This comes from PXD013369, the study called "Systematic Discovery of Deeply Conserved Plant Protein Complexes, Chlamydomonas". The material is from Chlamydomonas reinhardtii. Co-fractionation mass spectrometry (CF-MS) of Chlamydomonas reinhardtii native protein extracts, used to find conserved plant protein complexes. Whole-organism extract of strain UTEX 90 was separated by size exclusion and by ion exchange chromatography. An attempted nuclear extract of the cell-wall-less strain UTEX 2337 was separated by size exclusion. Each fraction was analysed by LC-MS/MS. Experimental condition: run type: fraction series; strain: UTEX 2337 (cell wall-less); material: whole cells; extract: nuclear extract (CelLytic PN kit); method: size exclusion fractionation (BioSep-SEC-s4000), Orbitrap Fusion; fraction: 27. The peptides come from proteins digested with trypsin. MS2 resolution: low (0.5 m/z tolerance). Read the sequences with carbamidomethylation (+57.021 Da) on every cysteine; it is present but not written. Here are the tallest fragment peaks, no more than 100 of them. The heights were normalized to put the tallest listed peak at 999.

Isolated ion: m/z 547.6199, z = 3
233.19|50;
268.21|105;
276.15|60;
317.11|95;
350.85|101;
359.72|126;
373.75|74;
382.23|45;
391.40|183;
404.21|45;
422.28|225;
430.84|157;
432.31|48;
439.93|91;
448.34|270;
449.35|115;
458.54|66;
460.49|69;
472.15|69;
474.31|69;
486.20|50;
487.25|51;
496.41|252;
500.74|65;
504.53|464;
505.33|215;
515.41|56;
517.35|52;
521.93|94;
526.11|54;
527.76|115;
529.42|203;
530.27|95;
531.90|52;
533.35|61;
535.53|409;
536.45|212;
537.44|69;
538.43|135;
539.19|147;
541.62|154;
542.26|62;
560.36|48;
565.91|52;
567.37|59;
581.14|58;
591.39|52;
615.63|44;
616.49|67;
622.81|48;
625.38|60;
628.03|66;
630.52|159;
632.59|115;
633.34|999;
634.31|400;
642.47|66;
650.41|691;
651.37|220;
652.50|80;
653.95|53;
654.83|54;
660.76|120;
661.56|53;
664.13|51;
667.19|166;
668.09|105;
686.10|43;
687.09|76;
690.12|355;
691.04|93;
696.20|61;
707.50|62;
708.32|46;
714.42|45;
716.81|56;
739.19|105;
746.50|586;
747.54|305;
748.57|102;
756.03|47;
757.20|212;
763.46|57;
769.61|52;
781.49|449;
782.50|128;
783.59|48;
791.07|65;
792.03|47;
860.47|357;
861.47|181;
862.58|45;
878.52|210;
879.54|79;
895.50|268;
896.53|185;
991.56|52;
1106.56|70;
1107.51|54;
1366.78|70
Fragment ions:
y3 +FKK 422.28
y4 +L 535.53
y4++ 268.21
y5 +D 650.41
y6 +M 781.49
y6++ 391.40
y7 +N 895.50
y7++ 448.34
y11++ 707.50
b5 633.34
b5++ 317.11
b6 +L 746.50
b6++ 373.75
b7 +N 860.47
b7++ 430.84
b8 +M 991.56
b8++ 496.41
b9 +D 1106.56
b11 +LF 1366.78
y4-H2O 517.35
y6-H2O 763.46
y7-NH3 878.52
precursor-H2O+++ 541.62
b5 13C 634.31
y5 13C 651.37
b6 13C 747.54
y6 13C 782.50
b7 13C 861.47
y7-NH3 13C 879.54
y7 13C 896.53
b9 13C 1107.51
Top hit: ARFEELNMDLFKK
Posterior probability: 0.99
Chemical formula: C74H117N19O21S
Calculated monoisotopic mass: 1639.8392 Da
Mass error: -0.8 ppm
Bonds covered: 8 of 12
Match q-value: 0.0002
Measured neutral mass: 1639.838 Da